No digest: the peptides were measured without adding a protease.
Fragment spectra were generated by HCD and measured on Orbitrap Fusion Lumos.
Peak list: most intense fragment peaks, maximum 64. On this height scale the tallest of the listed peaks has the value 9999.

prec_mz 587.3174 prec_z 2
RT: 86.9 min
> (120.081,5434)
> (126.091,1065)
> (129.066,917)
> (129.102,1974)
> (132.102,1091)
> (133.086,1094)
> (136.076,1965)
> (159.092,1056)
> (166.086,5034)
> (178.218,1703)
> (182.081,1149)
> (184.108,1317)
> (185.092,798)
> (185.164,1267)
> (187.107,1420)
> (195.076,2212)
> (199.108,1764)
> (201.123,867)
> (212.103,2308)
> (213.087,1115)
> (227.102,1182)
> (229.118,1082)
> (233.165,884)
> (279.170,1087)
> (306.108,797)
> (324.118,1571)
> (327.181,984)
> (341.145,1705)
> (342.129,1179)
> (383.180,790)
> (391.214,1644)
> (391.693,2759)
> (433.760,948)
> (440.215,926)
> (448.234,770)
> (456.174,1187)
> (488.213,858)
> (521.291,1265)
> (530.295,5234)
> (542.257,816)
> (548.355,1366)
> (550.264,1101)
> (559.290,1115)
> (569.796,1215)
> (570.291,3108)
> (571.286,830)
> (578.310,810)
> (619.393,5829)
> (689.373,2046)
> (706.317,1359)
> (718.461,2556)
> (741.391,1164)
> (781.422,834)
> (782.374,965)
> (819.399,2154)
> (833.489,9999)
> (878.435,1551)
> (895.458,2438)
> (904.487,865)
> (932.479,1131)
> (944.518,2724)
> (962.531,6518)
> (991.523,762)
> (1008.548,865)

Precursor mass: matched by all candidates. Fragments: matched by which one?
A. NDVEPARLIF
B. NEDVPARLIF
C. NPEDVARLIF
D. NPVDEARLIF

C, peptide NPEDVARLIF. Count of matched b and y ions: 10 for A, 10 for B, 16 for C and 12 for D.

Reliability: confident, 99%
Marked peaks: 120.08 imm F, 166.09 y1, 184.11 a2, 195.08 b2-NH3, 199.11 internal PE-CO, 212.10 b2, 227.10 internal PE, 279.17 y2, 324.12 b3-NH3, 341.15 b3, 342.13 internal PED, 383.18 b7-NH3^2, 391.69 b7^2, 448.23 b8^2, 456.17 b4, 521.29 y9-H2O^2, 530.30 y9^2, 548.36 y4, 578.31 precursor-H2O^2, 619.39 y5, 718.46 y6, 782.37 b7, 833.49 y7, 878.44 b8-NH3, 895.46 b8, 944.52 y8-H2O, 962.53 y8, 991.52 b9-NH3, 1008.55 b9